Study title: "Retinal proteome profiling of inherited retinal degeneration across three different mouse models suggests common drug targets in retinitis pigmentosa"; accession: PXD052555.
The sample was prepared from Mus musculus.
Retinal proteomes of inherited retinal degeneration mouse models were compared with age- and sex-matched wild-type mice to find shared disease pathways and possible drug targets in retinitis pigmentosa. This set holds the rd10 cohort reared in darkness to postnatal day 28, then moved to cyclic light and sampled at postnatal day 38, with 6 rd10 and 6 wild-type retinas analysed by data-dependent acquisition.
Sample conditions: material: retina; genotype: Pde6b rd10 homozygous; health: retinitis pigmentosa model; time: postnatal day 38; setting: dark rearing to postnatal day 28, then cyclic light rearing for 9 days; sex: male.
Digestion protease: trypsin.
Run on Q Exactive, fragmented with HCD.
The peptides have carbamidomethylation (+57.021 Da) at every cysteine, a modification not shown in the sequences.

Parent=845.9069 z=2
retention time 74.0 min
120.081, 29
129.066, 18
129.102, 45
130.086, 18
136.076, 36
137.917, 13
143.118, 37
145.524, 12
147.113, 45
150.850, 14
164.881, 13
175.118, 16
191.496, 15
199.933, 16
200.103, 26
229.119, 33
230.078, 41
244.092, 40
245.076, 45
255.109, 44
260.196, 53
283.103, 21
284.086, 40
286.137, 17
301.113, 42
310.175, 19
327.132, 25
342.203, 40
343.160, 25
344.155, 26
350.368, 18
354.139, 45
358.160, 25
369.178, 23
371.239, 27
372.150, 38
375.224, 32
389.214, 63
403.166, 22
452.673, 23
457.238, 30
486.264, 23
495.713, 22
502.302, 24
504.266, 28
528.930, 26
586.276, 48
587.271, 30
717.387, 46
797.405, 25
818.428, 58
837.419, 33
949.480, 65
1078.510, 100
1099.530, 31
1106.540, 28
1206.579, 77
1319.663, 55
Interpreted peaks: 147.113 -> y1 +K; 389.214 -> y3 +NQ; 502.302 -> y4 +I; 717.387 -> y6 +SQ; 818.428 -> y7 +T; 949.480 -> y8 +M; 1078.510 -> y9 +E; 1206.579 -> y10 +Q; 1319.663 -> y11 +L; 230.078 -> b3 +GDG; 301.113 -> b4 +A; 372.150 -> b5 +A; 129.102 -> y1-H2O; 130.086 -> y1-NH3; 283.103 -> b4-H2O; 354.139 -> b5-H2O; 344.155 -> a5; 200.103 -> GAA internal; 244.092 -> DGA internal
Assignment: GDGAALQEMTSQINQK
Reliability: very strong
Other candidates: n/a
Monoisotopic mass: 1689.7992 Da; Bond coverage: 11 of 15; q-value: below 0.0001; Protein: Pre-rRNA-processing protein TSR2 homolog (Tsr2, Q8C8T8); Protein positions: 103-118; Order taken from the database: G1-G3, S11-Q12, N14-Q15